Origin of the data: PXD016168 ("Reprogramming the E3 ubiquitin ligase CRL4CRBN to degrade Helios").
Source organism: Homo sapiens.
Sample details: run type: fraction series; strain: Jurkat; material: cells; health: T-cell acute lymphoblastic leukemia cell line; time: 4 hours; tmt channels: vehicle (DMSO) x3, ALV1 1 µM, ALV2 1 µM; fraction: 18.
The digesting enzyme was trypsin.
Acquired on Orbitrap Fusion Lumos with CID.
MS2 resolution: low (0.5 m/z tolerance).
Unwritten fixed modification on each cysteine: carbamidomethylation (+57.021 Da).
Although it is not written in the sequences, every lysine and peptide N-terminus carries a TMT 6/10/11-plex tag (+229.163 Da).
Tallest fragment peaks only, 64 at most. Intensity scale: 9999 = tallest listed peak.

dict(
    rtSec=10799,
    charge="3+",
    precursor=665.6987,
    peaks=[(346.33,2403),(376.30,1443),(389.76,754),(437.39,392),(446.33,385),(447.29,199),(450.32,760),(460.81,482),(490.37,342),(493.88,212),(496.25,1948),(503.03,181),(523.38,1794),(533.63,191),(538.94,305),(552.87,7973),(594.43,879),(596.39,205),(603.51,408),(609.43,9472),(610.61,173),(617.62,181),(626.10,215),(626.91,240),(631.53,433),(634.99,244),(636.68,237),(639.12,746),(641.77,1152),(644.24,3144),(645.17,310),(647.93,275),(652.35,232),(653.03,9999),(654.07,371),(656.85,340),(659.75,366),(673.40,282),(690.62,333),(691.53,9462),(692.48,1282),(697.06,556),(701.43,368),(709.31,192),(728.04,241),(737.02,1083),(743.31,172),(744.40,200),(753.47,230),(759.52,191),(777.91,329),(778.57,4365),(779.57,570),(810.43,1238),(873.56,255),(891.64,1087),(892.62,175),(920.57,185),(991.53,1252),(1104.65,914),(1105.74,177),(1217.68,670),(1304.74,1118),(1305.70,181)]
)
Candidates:
1) GCALQ[Deamidated]CAILSPAFK (high, 98%)
Modifications: deamidation on Q5
Monoisotopic mass: 1994.0735 Da
Error: +0.4 ppm
Explained intensity: 86%
Cleavages seen: 8 of 13
Precursor neutral mass: 1994.074 Da
Order not fixed by the main ion series: G1-L4, Q5-A7
Matched peaks: 346.33 is y4++; 376.30 is y1; 389.76 is y5++; 446.33 is y6++; 490.37 is a3; 493.88 is y7-H2O++; 496.25 is b7++; 523.38 is y2; 552.87 is b8++; 594.43 is y3; 609.43 is b9++; 631.53 is b4; 644.24 is b10-H2O++; 653.03 is b10++; 691.53 is y4; 692.48 is y4 iso1; 701.43 is b11++; 728.04 is b12-H2O++; 737.02 is b12++; 778.57 is y5; 779.57 is y5 iso1; 810.43 is b13++; 873.56 is y6-H2O; 891.64 is y6; 892.62 is y6 iso1; 991.53 is b7; 1104.65 is b8; 1105.74 is b8 iso1; 1217.68 is b9; 1304.74 is b10; 1305.70 is b10 iso1